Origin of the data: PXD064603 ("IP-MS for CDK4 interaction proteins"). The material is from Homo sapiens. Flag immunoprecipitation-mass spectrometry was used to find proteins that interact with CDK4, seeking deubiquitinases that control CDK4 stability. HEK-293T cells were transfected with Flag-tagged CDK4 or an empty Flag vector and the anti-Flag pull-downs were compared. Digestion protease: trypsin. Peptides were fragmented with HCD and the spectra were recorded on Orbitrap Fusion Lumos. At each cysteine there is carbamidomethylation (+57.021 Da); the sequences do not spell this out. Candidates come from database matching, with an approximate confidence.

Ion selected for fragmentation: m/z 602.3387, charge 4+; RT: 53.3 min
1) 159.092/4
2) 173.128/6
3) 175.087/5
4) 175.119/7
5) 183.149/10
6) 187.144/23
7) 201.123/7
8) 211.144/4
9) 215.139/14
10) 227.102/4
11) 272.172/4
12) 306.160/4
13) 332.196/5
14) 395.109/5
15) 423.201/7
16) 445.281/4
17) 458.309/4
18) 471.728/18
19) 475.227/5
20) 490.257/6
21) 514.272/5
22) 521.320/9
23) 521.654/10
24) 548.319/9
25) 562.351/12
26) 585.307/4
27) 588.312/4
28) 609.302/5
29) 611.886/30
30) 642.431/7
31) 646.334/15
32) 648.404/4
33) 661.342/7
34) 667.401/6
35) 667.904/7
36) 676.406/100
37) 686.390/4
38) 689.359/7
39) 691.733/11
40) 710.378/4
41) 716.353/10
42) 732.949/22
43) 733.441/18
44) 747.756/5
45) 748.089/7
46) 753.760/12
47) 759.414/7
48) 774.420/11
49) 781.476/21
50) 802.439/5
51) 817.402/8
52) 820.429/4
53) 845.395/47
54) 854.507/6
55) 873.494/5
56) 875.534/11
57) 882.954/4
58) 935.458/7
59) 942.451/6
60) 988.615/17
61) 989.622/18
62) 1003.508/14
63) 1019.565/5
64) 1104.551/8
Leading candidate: [+27.9949]-FWKPEEPIEVIRPDIAALVR
Confidence in the match: 0.90
Mods: formylation on the N-terminus | Formula: C113H176N28O30 | Error: +6.2 ppm | Order not fixed by the main ion series: F1-E6, I11-R12, P13-D14, I15-A16, A17-V19
Fragment assignments:
1) 159.092/4 imm W
2) 173.128/6 ?
3) 175.087/5 ?
4) 175.119/7 y1
5) 183.149/10 internal PI-CO
6) 187.144/23 ?
7) 201.123/7 ?
8) 211.144/4 internal PI
9) 215.139/14 ?
10) 227.102/4 internal PE
11) 272.172/4 ?
12) 306.160/4 ?
13) 332.196/5 ?
14) 395.109/5 ?
15) 423.201/7 b6^2
16) 445.281/4 ?
17) 458.309/4 y4
18) 471.728/18 b7^2
19) 475.227/5 ?
20) 490.257/6 ?
21) 514.272/5 ?
22) 521.320/9 y14^3
23) 521.654/10 y14^3 13C
24) 548.319/9 ?
25) 562.351/12 y10^2
26) 585.307/4 ?
27) 588.312/4 ?
28) 609.302/5 ?
29) 611.886/30 y11^2
30) 642.431/7 y6
31) 646.334/15 ?
32) 648.404/4 ?
33) 661.342/7 ?
34) 667.401/6 y12-H2O^2
35) 667.904/7 y12-H2O^2 13C
36) 676.406/100 y12^2
37) 686.390/4 ?
38) 689.359/7 ?
39) 691.733/11 ?
40) 710.378/4 ?
41) 716.353/10 ?
42) 732.949/22 y13^2
43) 733.441/18 ?
44) 747.756/5 ?
45) 748.089/7 ?
46) 753.760/12 ?
47) 759.414/7 ?
48) 774.420/11 ?
49) 781.476/21 y14^2
50) 802.439/5 ?
51) 817.402/8 ?
52) 820.429/4 ?
53) 845.395/47 ?
54) 854.507/6 y8
55) 873.494/5 ?
56) 875.534/11 ?
57) 882.954/4 b14^2
58) 935.458/7 ?
59) 942.451/6 ?
60) 988.615/17 ?
61) 989.622/18 ?
62) 1003.508/14 ?
63) 1019.565/5 ?
64) 1104.551/8 ?